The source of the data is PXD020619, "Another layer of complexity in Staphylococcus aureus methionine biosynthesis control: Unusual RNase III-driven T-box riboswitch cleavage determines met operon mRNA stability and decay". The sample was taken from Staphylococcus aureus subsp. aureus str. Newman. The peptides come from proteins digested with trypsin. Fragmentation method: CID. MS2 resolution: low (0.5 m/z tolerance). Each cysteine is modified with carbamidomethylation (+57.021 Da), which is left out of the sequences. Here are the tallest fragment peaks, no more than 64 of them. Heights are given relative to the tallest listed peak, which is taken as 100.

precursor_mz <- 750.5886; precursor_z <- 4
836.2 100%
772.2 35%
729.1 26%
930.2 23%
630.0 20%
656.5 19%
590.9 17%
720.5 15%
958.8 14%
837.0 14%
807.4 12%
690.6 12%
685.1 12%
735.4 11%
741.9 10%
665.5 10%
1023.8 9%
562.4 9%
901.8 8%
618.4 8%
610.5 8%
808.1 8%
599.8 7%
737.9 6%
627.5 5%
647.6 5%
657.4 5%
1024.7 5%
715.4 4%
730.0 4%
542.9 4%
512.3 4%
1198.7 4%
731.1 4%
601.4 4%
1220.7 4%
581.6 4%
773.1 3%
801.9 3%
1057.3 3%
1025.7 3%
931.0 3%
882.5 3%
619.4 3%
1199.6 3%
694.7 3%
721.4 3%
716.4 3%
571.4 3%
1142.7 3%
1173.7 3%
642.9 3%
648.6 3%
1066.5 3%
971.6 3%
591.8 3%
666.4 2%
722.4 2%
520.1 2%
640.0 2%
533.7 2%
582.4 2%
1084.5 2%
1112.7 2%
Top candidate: AFDHDEGPNTGGMGAYCPVPHISDDVLK (probable, 90%)
Modified residues: only the fixed ones; Monoisotopic mass: 2998.3226 Da; Precursor error: +0.9 ppm; Share of listed intensity explained: 45%; Bond coverage: 7 of 27; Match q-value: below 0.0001; Source protein: Phosphoribosylamine--glycine ligase (purD, P65895); Measured neutral mass: 2998.325 Da
Peaks accounted for: 1023.8 y9, 690.6 y12++, 807.4 y14++, 836.2 y15++, 901.8 y16++, 930.2 y17++, 958.8 y18++, 1084.5 b10, 665.5 b13++, 720.5 b15-H2O++, 772.2 b7 or y13++, 1024.7 y9 iso1